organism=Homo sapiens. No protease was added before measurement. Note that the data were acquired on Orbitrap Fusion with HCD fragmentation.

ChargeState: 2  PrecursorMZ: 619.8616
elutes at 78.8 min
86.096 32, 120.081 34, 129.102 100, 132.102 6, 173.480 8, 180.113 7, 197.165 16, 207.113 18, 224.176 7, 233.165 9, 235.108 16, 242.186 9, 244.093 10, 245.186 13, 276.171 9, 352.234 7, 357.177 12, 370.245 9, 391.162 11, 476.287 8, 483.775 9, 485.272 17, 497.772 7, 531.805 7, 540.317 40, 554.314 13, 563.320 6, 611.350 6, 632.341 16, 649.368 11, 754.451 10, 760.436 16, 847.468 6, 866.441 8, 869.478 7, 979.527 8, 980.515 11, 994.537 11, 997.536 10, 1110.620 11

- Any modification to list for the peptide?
  No.

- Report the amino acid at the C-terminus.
  Leucine or isoleucine, L/I.

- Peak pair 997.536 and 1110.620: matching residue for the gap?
  Spacing 113.084 -> leucine or isoleucine (L/I), residue mass 113.084.

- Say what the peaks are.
  132.102 = y1 +L | 245.186 = y2 +L | 754.451 = y6 | 869.478 = y7 +D | 997.536 = y8 +Q | 1110.620 = y9 +L | 242.186 = b2 +KL | 370.245 = b3 +Q | 485.272 = b4 +D | 632.341 = b5 +F | 760.436 = b6 +K | 847.468 = b7 +S | 994.537 = b8 +F | 497.772 = b8(2+) | 554.314 = b9(2+) +L | 979.527 = y8-H2O | 980.515 = y8-NH3 | 224.176 = b2-H2O | 352.234 = b3-H2O | 611.350 = precursor-NH3(2+) | 207.113 = int(SF-CO) | 235.108 = int(SF) | 244.093 = int(QD) | 276.171 = int(FK) | 357.177 = int(LQD) | 391.162 = int(QDF) | 476.287 = int(KSFL) | 86.096 = Imm-L/I | 120.081 = Imm-F

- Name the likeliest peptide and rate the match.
  KLQDFKSFLL (confidence 99%)

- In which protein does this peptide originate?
  Serine hydroxymethyltransferase, mitochondrial (SHMT2, P34897), residues 464 to 473.

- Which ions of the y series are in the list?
  y1, y2, y6, y7, y8 and y9.

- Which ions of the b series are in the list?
  b2, b3, b4, b5, b6, b7, b8 and b9.